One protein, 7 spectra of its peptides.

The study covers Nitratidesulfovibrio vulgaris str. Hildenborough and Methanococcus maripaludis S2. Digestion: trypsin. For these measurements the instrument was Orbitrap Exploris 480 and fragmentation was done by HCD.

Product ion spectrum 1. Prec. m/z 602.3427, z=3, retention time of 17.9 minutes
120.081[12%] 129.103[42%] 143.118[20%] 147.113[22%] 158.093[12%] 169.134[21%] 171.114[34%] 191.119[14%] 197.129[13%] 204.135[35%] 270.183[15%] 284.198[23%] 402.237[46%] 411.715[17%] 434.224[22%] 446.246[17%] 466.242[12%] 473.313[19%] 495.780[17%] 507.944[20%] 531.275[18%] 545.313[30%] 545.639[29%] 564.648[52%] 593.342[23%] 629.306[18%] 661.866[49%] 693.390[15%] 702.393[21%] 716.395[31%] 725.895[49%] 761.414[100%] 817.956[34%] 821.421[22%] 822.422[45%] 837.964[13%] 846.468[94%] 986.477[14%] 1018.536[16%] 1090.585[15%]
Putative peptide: LGLAQHDRVVLSNPTGK
Reliability: firm, 99%
Annotation:
120.081[12%](n/a) 129.103[42%](y1-H2O) 143.118[20%](a2) 147.113[22%](y1) 158.093[12%](n/a) 169.134[21%](n/a) 171.114[34%](b2) 191.119[14%](n/a) 197.129[13%](n/a) 204.135[35%](y2) 270.183[15%](n/a) 284.198[23%](b3) 402.237[46%](y4) 411.715[17%](n/a) 434.224[22%](n/a) 446.246[17%](b8^2) 466.242[12%](n/a) 473.313[19%](n/a) 495.780[17%](b9^2) 507.944[20%](y14^3) 531.275[18%](n/a) 545.313[30%](b10^2) 545.639[29%](y15^3) 564.648[52%](y16^3) 593.342[23%](n/a) 629.306[18%](n/a) 661.866[49%](y12^2) 693.390[15%](b13-H2O^2) 702.393[21%](b13^2) 716.395[31%](y7) 725.895[49%](y13^2) 761.414[100%](y14^2) 817.956[34%](y15^2) 821.421[22%](n/a) 822.422[45%](n/a) 837.964[13%](n/a) 846.468[94%](y16^2) 986.477[14%](n/a) 1018.536[16%](n/a) 1090.585[15%](n/a)

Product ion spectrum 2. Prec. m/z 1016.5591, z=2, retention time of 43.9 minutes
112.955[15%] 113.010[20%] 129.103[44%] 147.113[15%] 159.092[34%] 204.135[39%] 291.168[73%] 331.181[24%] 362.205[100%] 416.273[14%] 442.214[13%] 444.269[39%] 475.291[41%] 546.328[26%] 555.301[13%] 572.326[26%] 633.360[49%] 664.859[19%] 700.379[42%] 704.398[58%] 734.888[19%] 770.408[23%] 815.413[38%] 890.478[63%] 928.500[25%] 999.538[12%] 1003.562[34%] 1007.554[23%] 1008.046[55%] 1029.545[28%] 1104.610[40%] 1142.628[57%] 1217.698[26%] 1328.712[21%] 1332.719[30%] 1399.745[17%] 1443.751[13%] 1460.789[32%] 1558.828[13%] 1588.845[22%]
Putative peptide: KAMLQQDLTLWASAIASGK
Reliability: firm, 99%
Annotation:
112.955[15%](n/a) 113.010[20%](n/a) 129.103[44%](y1-H2O) 147.113[15%](y1) 159.092[34%](immonium W) 204.135[39%](y2) 291.168[73%](y3) 331.181[24%](b3) 362.205[100%](y4) 416.273[14%](a4) 442.214[13%](n/a) 444.269[39%](b4) 475.291[41%](y5) 546.328[26%](y6) 555.301[13%](b5-NH3) 572.326[26%](b5) 633.360[49%](y7) 664.859[19%](b11^2) 700.379[42%](b6) 704.398[58%](y8) 734.888[19%](b13-H2O^2) 770.408[23%](b14-H2O^2) 815.413[38%](b7) 890.478[63%](y9) 928.500[25%](b8) 999.538[12%](n/a) 1003.562[34%](y10) 1007.554[23%](p-H2O^2) 1008.046[55%](p-NH3^2) 1029.545[28%](b9) 1104.610[40%](y11) 1142.628[57%](b10) 1217.698[26%](y12) 1328.712[21%](b11) 1332.719[30%](y13) 1399.745[17%](b12) 1443.751[13%](y14-NH3) 1460.789[32%](y14) 1558.828[13%](n/a) 1588.845[22%](y15)

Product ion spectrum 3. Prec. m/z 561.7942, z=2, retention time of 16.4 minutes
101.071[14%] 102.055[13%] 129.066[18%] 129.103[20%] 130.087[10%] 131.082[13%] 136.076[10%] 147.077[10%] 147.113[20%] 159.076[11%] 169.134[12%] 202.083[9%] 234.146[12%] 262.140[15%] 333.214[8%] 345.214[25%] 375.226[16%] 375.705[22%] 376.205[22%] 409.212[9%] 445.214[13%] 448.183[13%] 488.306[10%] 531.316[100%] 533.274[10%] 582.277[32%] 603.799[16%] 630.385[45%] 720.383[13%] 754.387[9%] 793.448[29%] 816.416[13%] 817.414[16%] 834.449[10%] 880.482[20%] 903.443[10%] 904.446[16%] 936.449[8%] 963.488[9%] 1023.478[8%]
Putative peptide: GANSYVPTVSK
Reliability: firm, 99%
Annotation:
101.071[14%](a2) 102.055[13%](n/a) 129.066[18%](b2) 129.103[20%](y1-H2O) 130.087[10%](y1-NH3) 131.082[13%](n/a) 136.076[10%](immonium Y) 147.077[10%](n/a) 147.113[20%](y1) 159.076[11%](n/a) 169.134[12%](n/a) 202.083[9%](internal-NS) 234.146[12%](y2) 262.140[15%](n/a) 333.214[8%](y3) 345.214[25%](n/a) 375.226[16%](n/a) 375.705[22%](n/a) 376.205[22%](n/a) 409.212[9%](n/a) 445.214[13%](n/a) 448.183[13%](n/a) 488.306[10%](n/a) 531.316[100%](y5) 533.274[10%](n/a) 582.277[32%](n/a) 603.799[16%](n/a) 630.385[45%](y6) 720.383[13%](n/a) 754.387[9%](n/a) 793.448[29%](y7) 816.416[13%](n/a) 817.414[16%](n/a) 834.449[10%](n/a) 880.482[20%](y8) 903.443[10%](n/a) 904.446[16%](n/a) 936.449[8%](n/a) 963.488[9%](n/a) 1023.478[8%](n/a)
Looks chimeric with: SSGGRHPVSPWGMPTK, charge 3, m/z 560.95; its peaks: 345.214 y3, 445.214 b5, 533.274 y5, 582.277 b6, 903.443 y8

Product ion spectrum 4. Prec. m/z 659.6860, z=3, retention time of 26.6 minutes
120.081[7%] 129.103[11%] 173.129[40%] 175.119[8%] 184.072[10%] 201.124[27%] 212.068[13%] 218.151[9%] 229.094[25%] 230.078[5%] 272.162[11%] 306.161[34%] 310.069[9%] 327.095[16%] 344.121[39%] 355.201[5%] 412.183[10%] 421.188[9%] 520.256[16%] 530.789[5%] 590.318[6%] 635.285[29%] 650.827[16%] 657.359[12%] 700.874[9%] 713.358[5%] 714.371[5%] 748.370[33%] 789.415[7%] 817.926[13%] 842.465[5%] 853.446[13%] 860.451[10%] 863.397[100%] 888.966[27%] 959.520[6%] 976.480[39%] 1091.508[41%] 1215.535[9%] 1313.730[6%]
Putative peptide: SLAASFSPEKVAAQTGVDAK
Reliability: firm, 99%
Annotation:
120.081[7%](immonium F) 129.103[11%](y1-H2O) 173.129[40%](a2) 175.119[8%](n/a) 184.072[10%](n/a) 201.124[27%](b2) 212.068[13%](n/a) 218.151[9%](y2) 229.094[25%](n/a) 230.078[5%](n/a) 272.162[11%](b3) 306.161[34%](n/a) 310.069[9%](n/a) 327.095[16%](n/a) 344.121[39%](n/a) 355.201[5%](internal-PEK) 412.183[10%](n/a) 421.188[9%](n/a) 520.256[16%](n/a) 530.789[5%](n/a) 590.318[6%](y6) 635.285[29%](n/a) 650.827[16%](n/a) 657.359[12%](y13^2) 700.874[9%](y14^2) 713.358[5%](n/a) 714.371[5%](n/a) 748.370[33%](n/a) 789.415[7%](y8) 817.926[13%](y16^2) 842.465[5%](n/a) 853.446[13%](y17^2) 860.451[10%](y9) 863.397[100%](n/a) 888.966[27%](y18^2) 959.520[6%](y10) 976.480[39%](n/a) 1091.508[41%](n/a) 1215.535[9%](n/a) 1313.730[6%](n/a)

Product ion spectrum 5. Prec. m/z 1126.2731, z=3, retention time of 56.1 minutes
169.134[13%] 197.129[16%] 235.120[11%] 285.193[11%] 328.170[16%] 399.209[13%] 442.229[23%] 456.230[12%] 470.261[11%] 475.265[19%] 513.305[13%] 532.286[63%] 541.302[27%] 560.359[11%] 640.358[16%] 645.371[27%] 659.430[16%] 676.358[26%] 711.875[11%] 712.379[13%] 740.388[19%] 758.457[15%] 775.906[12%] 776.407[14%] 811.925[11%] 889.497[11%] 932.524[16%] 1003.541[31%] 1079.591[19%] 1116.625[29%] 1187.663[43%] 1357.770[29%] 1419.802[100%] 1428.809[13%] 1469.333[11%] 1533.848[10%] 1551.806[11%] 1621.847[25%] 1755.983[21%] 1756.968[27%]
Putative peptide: HPLVIVGSEFSQGAGAAPVMAGIALNMLLGSVNR
Reliability: firm, 99%
Annotation:
169.134[13%](internal-PV-CO) 197.129[16%](internal-PV) 235.120[11%](b2) 285.193[11%](n/a) 328.170[16%](internal-PVM) 399.209[13%](internal-APVM) 442.229[23%](n/a) 456.230[12%](internal-PVMAG) 470.261[11%](n/a) 475.265[19%](y4) 513.305[13%](n/a) 532.286[63%](y5) 541.302[27%](n/a) 560.359[11%](b5) 640.358[16%](n/a) 645.371[27%](y6) 659.430[16%](b6) 676.358[26%](b13^2) 711.875[11%](b14^2) 712.379[13%](b14^2 isotope) 740.388[19%](b15^2) 758.457[15%](y7) 775.906[12%](b16^2) 776.407[14%](b16^2 isotope) 811.925[11%](n/a) 889.497[11%](y8) 932.524[16%](b9) 1003.541[31%](y9) 1079.591[19%](b10) 1116.625[29%](y10) 1187.663[43%](y11) 1357.770[29%](y13) 1419.802[100%](n/a) 1428.809[13%](y14) 1469.333[11%](n/a) 1533.848[10%](n/a) 1551.806[11%](n/a) 1621.847[25%](b17) 1755.983[21%](y17) 1756.968[27%](n/a)

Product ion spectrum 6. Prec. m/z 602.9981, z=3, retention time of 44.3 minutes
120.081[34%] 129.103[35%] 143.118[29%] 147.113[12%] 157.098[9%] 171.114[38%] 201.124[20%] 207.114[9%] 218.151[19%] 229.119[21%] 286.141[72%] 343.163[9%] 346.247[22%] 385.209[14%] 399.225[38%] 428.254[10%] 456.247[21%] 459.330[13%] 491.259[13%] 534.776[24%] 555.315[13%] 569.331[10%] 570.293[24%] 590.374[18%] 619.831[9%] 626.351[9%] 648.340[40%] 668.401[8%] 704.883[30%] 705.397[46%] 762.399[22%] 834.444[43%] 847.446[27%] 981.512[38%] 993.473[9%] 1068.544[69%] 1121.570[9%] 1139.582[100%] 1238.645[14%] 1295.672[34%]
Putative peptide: LGLDLGVASFEDMLKAK
Reliability: firm, 99%
Annotation:
120.081[34%](immonium F) 129.103[35%](y1-H2O) 143.118[29%](a2) 147.113[12%](y1) 157.098[9%](internal-GV) 171.114[38%](b2) 201.124[20%](y2-NH3) 207.114[9%](n/a) 218.151[19%](y2) 229.119[21%](internal-LD) 286.141[72%](internal-GLD) 343.163[9%](n/a) 346.247[22%](y3) 385.209[14%](internal-DLGV) 399.225[38%](b4) 428.254[10%](n/a) 456.247[21%](n/a) 459.330[13%](y4) 491.259[13%](y8^2) 534.776[24%](y9^2) 555.315[13%](n/a) 569.331[10%](b6) 570.293[24%](y10^2) 590.374[18%](y5) 619.831[9%](y11^2) 626.351[9%](n/a) 648.340[40%](y12^2) 668.401[8%](b7) 704.883[30%](y13^2) 705.397[46%](y6) 762.399[22%](y14^2) 834.444[43%](y7) 847.446[27%](y16^2) 981.512[38%](y8) 993.473[9%](n/a) 1068.544[69%](y9) 1121.570[9%](y10-H2O) 1139.582[100%](y10) 1238.645[14%](y11) 1295.672[34%](y12)

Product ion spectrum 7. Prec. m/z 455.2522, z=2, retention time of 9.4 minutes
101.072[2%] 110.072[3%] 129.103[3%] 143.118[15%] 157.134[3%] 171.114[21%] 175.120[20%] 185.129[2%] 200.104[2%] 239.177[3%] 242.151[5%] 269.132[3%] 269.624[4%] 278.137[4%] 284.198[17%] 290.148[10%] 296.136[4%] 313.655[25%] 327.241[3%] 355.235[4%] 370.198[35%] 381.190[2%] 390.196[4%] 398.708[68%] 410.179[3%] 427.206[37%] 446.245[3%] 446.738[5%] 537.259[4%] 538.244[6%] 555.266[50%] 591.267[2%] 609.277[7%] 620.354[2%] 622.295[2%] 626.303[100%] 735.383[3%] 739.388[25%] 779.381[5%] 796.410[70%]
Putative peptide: LGLAQHDR
Reliability: firm, 99%
Annotation:
101.072[2%](immonium Q) 110.072[3%](immonium H) 129.103[3%](n/a) 143.118[15%](a2) 157.134[3%](internal-LA-CO) 171.114[21%](b2) 175.120[20%](y1) 185.129[2%](internal-LA) 200.104[2%](internal-AQ) 239.177[3%](n/a) 242.151[5%](internal-GLA) 269.132[3%](y4-H2O^2) 269.624[4%](y4-NH3^2) 278.137[4%](y4^2) 284.198[17%](b3) 290.148[10%](y2) 296.136[4%](n/a) 313.655[25%](y5^2) 327.241[3%](a4) 355.235[4%](b4) 370.198[35%](y6^2) 381.190[2%](n/a) 390.196[4%](y7-NH3^2) 398.708[68%](y7^2) 410.179[3%](y3-NH3) 427.206[37%](y3) 446.245[3%](p-H2O^2) 446.738[5%](p-NH3^2) 537.259[4%](y4-H2O) 538.244[6%](y4-NH3) 555.266[50%](y4) 591.267[2%](n/a) 609.277[7%](y5-NH3) 620.354[2%](b6) 622.295[2%](n/a) 626.303[100%](y5) 735.383[3%](b7) 739.388[25%](y6) 779.381[5%](y7-NH3) 796.410[70%](y7)

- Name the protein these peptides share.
  Menaquinone reductase, molybdopterin-binding-like subunit (qrcB, Q72E84, Nitratidesulfovibrio vulgaris).

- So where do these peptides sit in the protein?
  GANSYVPTVSK (48-58), SLAASFSPEKVAAQTGVDAK (293-312), HPLVIVGSEFSQGAGAAPVMAGIALNMLLGSVNR (326-359), KAMLQQDLTLWASAIASGK (380-398), LGLDLGVASFEDMLKAK (500-516), LGLAQHDR (610-617), LGLAQHDRVVLSNPTGK (610-626).

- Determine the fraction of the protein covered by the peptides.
  118 of its 691 residues (17%).